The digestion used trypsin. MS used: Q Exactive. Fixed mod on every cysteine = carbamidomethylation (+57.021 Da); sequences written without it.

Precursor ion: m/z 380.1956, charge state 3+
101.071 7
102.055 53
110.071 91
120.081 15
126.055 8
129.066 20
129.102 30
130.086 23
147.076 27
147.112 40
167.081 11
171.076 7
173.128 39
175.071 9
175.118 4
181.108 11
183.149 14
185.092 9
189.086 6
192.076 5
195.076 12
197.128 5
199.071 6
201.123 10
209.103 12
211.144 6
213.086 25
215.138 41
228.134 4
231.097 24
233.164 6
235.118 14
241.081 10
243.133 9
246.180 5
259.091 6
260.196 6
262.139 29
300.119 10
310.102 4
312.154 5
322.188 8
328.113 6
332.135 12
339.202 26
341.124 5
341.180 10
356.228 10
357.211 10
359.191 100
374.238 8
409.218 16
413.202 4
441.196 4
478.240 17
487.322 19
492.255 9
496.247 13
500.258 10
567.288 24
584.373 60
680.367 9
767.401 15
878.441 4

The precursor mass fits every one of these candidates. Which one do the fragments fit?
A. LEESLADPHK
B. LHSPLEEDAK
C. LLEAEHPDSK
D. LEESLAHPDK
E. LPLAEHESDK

Candidate D: LEESLAHPDK. The b and y ion matches total 6 for A, 1 for B, 1 for C, 8 for D and 3 for E.

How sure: 0.99
Matched peaks:
y1 +K: 147.112
y2 +D: 262.139
y3 +P: 359.191
y4 +H: 496.247
y5 +A: 567.288
y6 +L: 680.367
y7 +S: 767.401
b2 +LE: 243.133
y1-H2O: 129.102
y1-NH3: 130.086
y3-H2O: 341.180
y4-H2O: 478.240
y8-H2O: 878.441
b4-H2O: 441.196
a2: 215.138
int(LAH): 322.188
int(SLAH): 409.218
immonium E: 102.055
immonium H: 110.071